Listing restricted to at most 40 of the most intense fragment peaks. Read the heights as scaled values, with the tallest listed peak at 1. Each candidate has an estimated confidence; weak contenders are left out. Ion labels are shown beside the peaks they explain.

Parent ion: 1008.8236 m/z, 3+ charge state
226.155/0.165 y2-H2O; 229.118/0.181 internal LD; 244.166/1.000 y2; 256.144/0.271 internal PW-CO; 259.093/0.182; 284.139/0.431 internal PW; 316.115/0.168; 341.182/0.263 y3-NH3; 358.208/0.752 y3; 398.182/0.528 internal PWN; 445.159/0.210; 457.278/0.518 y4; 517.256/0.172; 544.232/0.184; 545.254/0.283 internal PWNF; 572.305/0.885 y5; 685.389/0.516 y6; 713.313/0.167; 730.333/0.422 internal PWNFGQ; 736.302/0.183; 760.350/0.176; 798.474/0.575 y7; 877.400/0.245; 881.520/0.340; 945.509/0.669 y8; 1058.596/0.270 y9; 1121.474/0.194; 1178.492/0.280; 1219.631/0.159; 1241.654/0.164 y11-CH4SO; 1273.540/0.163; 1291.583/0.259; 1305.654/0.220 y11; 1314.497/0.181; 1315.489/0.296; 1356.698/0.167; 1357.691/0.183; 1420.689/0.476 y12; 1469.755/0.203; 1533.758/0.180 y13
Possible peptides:
- SIPWNFGQFEDGILDSC[+57.0215]LM[+15.9949]LLDVNPK (confidence 90%)
Mods: carbamidomethylation on C17 and oxidation on M19 | Formula: C136H206N32O42S2 | Calculated monoisotopic mass: 3023.4409 Da | Precursor mass error: +2.7 ppm | Share of listed intensity explained: 68% | Bonds covered: 11 of 25 | Protein: Protein-glutamine gamma-glutamyltransferase 2 (TGM2, A0A0B8RZZ6) | Taxon: Sus scrofa | Order not fixed by the main ion series: S1-I13, S16-C17, P25-K26

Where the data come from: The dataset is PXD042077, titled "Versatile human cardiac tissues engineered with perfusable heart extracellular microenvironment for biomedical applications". The specimen is from Sus scrofa domesticus. Porcine hearts decellularized and processed to ECM hydrogel; bottom-up proteomics digestion; LC-MS/MS on Q Exactive HF. The sample: material: decellularized heart extracellular matrix hydrogel. The enzyme used for digestion was trypsin. Tandem mass spectra were obtained on Q Exactive HF by means of HCD fragmentation.